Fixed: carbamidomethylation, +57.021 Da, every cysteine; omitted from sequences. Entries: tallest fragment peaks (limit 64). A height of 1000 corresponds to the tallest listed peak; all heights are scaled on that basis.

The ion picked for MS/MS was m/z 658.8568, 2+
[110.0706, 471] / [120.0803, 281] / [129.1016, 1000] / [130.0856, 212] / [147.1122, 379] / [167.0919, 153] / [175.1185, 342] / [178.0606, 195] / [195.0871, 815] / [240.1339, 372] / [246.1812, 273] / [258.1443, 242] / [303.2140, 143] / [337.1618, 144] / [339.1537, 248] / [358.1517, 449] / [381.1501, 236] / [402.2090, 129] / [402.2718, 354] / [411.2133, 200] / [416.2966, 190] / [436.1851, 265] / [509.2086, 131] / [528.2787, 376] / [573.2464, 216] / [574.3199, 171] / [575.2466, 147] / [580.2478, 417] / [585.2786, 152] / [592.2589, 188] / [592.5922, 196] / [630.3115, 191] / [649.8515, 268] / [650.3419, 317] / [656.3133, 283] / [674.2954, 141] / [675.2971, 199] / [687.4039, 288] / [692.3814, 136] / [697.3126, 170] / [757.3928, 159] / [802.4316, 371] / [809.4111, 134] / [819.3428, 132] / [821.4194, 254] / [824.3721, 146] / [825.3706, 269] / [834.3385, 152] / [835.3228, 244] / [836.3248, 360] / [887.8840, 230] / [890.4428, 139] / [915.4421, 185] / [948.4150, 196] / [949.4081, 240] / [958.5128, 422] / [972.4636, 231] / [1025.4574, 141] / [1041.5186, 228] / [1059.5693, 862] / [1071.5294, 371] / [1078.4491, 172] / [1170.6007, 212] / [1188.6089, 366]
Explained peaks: 147.11 = y1 +K, 246.18 = y2 +V, 402.27 = y4 +GV, 574.32 = y6 +GD, 687.40 = y7 +L, 802.43 = y8 +D, 958.51 = y10 +GV, 1059.57 = y11 +T, 1188.61 = y12 +E, 258.14 = b2 +KE, 630.31 = b6, 915.44 = b9 +LGD, 972.46 = b10 +G, 1071.53 = b11 +V, 1170.60 = b12 +V, 129.10 = y1-H2O, 130.09 = y1-NH3, 240.13 = b2-H2O, 649.85 = precursor-H2O 2+, 650.34 = precursor-NH3 2+
Likeliest peptide: KETGVDLGDGVVK, 99%
PTMs: none | Formula: C56H97N15O21 | Error: +0.5 ppm | Backbone bonds with an ion: 10 of 12 | Protein's organism: Pisum sativum | Precursor neutral mass: 1315.699 Da | Order not shown by the fragments: G4-V5, G8-D9
Apparently also in the isolation window: AQHGDAPFAELCTHCEK [z=3] - 337.16 = b3, 436.19 = y3, 509.21 = b5, 573.25 = y4, 580.25 = b6, 674.30 = y5, 824.37 = b8

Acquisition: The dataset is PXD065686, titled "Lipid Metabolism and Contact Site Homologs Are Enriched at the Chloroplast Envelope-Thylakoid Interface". Species of origin: Lathyrus oleraceus. The sample: material: chloroplast membrane fraction; extract: sucrose gradient membrane fraction, in-gel tryptic digest. Protein digestion was performed with trypsin. The peptides were measured on Orbitrap Eclipse.